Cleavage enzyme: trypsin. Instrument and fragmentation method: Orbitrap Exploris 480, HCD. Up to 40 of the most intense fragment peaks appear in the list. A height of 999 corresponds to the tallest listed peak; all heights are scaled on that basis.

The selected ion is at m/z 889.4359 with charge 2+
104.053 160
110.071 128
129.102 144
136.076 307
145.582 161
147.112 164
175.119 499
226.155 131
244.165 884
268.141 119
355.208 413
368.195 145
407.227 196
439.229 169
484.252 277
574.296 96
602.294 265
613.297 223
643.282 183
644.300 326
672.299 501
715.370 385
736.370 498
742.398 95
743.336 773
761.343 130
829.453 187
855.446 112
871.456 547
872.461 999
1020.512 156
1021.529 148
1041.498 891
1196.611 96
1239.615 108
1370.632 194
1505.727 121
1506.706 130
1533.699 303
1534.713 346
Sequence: FLSQTSFTSQEDFIK, uncertain, 60%
Interpreted peaks:
129.102  y1-H2O
147.112  y1